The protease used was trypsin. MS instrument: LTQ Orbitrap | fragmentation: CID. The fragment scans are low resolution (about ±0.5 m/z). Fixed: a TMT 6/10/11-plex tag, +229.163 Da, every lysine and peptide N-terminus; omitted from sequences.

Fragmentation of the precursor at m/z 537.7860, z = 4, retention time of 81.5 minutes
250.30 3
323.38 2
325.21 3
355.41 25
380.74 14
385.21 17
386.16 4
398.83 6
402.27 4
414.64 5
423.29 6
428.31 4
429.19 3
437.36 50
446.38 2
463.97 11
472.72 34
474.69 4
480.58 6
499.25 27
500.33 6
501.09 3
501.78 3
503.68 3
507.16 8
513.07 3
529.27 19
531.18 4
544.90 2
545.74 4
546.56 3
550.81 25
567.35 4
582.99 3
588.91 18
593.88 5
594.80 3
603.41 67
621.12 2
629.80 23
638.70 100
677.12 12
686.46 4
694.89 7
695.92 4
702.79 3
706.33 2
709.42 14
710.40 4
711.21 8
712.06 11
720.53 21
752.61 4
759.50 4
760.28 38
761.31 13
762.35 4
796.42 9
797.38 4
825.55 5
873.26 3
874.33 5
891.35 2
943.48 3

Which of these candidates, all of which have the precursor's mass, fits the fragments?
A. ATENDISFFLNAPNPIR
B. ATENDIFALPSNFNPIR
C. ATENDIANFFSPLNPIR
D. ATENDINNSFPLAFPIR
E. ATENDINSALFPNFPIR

Option C. b and y ions matched: 12 for A, 15 for B, 18 for C, 11 for D and 10 for E.

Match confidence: 99%
Peak annotations: y11^2 638.70 | b9^2 603.41 | b6^2 437.36 | b5 760.28 | y8^2 472.72 | y4 499.25 | y6^2 355.41 | y11-NH3^2 or y11-H2O^2 629.80 | b11^2 720.53 | y3 385.21 | y6 709.42 | b5^2 380.74 | b5 M+1 761.31 | b10^2 677.12 | y7 796.42 | y12^2 694.89 | y4 M+1 500.33 | y9^2 545.74 | y6 M+1 710.40 | y3 M+1 386.16 | b2 402.27 | b3 531.18 | y7 M+1 797.38 | y8 943.48